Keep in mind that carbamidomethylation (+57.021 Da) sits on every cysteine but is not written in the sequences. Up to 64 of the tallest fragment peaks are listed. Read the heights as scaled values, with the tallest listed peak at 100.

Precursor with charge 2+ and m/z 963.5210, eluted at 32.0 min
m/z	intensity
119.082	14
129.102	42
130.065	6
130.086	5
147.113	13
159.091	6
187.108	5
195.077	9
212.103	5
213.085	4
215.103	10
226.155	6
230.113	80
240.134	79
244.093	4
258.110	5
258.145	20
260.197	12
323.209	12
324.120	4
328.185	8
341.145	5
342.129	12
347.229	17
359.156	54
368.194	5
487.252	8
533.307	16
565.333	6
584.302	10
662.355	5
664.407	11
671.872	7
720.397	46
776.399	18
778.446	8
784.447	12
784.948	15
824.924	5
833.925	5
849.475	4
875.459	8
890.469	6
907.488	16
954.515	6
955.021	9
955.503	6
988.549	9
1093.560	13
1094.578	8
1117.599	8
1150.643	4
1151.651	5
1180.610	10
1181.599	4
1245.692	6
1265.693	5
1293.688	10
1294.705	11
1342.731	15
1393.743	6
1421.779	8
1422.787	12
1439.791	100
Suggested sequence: TQEKPPKELVNEWSLK
Posterior probability: 99%
Mods: none; Calculated monoisotopic mass: 1925.0258 Da; Precursor error: +0.8 ppm; Explained intensity: 83%; Precursor neutral mass: 1925.027 Da; Order taken from the database: T1-Q2
Assigned peaks: y1-H2O 129.102, y1-NH3 130.086, y1 147.113, imm W 159.091, b2-H2O 212.103, b2-NH3 213.085, KP internal 226.155, b2 230.113, EK-H2O internal 240.134, NE internal 244.093, QE internal 258.110, EK internal 258.145, y2 260.197, KPP internal 323.209, b3-H2O 341.145, b3-NH3 342.129, y3 347.229, b3 359.156, b4 487.252, y4 533.307, PPKEL internal 565.333, b5 584.302, y5 662.355, PPKELV internal 664.407, y11++ 671.872, y12++ 720.397, y6 776.399, y13++ 784.447, y13++ M+1 784.948, b14-H2O++ 824.924, b14++ 833.925, y7 875.459, b15++ 890.469, parent-H2O++ 954.515, parent-H2O++ M+1 955.021, y8 988.549, y9 1117.599, b10 1150.643, b10 M+1 1151.651, y10 1245.692, y11 1342.731, b12 1393.743, y12-H2O 1421.779, y12-H2O M+1 1422.787, y12 1439.791

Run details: Conditions of this sample: run type: standard. The technique used to fragment the peptides was HCD. Origin: chemical peptide synthesis.